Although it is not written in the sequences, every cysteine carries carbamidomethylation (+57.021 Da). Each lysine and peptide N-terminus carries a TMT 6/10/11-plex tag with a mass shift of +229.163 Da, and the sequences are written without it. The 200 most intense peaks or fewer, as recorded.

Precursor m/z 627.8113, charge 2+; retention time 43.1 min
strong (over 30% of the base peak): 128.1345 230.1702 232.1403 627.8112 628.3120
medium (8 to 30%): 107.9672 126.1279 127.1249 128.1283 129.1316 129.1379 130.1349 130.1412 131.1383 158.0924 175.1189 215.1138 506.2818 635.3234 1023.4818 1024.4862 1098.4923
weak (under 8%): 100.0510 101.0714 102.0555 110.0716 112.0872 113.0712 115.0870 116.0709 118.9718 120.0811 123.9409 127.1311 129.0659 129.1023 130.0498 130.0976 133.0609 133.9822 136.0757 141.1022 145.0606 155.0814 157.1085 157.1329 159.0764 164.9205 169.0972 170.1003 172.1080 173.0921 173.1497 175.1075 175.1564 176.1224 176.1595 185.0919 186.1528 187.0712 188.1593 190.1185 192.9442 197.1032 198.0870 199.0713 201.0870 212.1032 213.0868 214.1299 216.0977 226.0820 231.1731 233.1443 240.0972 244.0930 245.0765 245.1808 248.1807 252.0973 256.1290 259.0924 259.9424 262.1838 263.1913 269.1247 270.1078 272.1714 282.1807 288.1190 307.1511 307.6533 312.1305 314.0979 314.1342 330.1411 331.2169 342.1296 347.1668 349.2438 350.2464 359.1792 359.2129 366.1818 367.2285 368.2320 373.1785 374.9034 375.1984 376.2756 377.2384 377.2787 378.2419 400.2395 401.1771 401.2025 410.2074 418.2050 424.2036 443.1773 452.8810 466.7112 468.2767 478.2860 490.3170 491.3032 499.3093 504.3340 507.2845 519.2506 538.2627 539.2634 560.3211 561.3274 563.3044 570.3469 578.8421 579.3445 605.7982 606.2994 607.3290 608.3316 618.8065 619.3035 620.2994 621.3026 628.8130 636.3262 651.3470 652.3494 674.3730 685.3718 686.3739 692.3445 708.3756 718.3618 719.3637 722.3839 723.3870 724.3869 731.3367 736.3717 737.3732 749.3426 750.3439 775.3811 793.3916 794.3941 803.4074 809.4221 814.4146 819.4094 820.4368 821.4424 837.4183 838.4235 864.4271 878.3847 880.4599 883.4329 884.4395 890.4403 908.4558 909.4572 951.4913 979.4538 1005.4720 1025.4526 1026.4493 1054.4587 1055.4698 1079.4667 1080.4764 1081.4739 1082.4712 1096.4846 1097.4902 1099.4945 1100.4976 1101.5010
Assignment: not identified
Neutral mass: 1253.608 Da

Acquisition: Source organism: Mus musculus. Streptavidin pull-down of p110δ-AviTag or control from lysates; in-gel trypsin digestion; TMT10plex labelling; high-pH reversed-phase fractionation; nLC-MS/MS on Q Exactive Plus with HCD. The sample: material: CD4+ T cell blasts; extract: streptavidin affinity purification; mixed: p110δ-AviTag vs control pull-down, unstimulated vs TCR-stimulated. The digestion used trypsin. Data were collected with HCD fragmentation on Q Exactive Plus.